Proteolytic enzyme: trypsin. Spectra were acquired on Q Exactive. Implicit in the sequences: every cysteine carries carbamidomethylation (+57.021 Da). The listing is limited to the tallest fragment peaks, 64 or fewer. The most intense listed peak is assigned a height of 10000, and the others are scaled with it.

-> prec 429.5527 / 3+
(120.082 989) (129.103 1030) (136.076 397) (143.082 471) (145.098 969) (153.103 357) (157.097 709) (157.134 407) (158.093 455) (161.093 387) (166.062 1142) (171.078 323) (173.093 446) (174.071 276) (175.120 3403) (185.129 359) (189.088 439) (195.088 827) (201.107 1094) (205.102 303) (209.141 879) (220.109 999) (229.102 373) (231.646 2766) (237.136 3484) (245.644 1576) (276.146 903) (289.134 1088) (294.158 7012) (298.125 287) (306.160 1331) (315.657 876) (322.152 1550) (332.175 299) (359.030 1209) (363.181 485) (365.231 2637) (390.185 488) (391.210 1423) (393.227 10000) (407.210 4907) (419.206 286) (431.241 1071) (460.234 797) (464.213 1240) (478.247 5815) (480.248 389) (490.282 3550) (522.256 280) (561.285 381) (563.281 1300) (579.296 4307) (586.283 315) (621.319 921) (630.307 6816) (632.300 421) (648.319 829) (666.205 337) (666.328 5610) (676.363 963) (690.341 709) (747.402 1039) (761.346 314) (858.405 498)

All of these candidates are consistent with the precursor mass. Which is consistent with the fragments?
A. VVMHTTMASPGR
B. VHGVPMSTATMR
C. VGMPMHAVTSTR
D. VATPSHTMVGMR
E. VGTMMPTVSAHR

The peptide is VHGVPMSTATMR (B). Matches (b and y ions) = 1 for A, 12 for B, 2 for C, 3 for D and 2 for E.

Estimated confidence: high, 99%
Labelled peaks: 129.103 (int. GV-CO); 145.098 (int. TA-CO); 157.097 (int. GV); 158.093 (y1-NH3); 161.093 (int. ST-CO); 171.078 (int. ST-H2O); 173.093 (int. TA); 175.120 (y1); 189.088 (int. ST); 195.088 (int. HG); 201.107 (int. PM-CO); 209.141 (a2); 229.102 (int. PM); 237.136 (b2); 245.644 (b5²⁺); 276.146 (b3-H2O); 289.134 (y2-NH3); 294.158 (b3); 306.160 (y2); 365.231 (a4); 390.185 (y3-NH3); 391.210 (int. HGVP); 393.227 (b4); 407.210 (y3); 460.234 (y4-H2O); 478.247 (y4); 490.282 (b5); 561.285 (y5-H2O); 579.296 (y5); 621.319 (b6); 648.319 (y6-H2O); 666.328 (y6); 690.341 (b7-H2O)